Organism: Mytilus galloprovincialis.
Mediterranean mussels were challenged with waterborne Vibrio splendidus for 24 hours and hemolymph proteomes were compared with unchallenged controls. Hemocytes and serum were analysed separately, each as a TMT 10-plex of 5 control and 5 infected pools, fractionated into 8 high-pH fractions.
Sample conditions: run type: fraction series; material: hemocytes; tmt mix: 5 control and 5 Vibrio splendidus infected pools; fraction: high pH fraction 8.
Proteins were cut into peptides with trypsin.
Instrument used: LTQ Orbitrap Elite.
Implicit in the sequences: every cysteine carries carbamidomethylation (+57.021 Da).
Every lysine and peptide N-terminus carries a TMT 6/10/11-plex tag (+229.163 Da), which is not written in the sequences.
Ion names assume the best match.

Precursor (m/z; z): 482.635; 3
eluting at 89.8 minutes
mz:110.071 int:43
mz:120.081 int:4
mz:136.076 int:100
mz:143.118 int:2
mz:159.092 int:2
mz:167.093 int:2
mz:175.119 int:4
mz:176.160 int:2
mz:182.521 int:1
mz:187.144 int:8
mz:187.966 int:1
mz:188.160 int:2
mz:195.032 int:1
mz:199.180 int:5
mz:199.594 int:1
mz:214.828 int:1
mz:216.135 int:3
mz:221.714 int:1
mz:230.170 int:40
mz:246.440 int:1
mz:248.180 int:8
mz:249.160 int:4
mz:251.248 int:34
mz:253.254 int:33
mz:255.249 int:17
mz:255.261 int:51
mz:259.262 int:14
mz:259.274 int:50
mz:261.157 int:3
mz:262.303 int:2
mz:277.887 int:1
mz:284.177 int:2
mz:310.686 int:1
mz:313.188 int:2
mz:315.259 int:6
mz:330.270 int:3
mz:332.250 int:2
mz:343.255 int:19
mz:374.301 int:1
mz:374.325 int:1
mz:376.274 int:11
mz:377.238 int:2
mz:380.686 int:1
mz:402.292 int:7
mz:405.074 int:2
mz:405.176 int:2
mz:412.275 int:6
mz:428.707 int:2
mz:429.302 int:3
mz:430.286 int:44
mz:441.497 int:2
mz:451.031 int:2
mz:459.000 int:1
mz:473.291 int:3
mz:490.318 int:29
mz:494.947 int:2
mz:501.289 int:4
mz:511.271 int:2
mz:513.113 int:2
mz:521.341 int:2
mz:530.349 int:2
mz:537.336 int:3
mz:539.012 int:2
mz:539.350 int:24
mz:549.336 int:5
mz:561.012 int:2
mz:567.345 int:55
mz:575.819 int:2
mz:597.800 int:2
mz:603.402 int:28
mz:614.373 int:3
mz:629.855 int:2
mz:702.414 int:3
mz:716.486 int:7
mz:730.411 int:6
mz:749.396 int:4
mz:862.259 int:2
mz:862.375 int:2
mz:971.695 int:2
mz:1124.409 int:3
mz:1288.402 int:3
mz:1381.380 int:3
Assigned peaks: 376.27 y1, 490.32 y2, 603.40 y3, 716.49 y4, 343.26 b1, 430.29 b2, 567.35 b3, 284.18 b3(2+), 730.41 b4, 473.29 y2-17, 412.28 b2-18, 549.34 b3-18, 315.26 a1, 402.29 a2, 539.35 a3, 702.41 a4, 110.07 Imm-H, 136.08 Imm-Y, 230.17 cleaved tag
Top hit: ISHYIINK
Confidence in the match: confident, 99%
Other candidates: none in contention
Mods: only the fixed ones
Explained intensity: 57%
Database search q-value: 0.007
Taxon: Mytilus galloprovincialis
Observed mass: 1444.883 Da
Order not shown by the fragments: none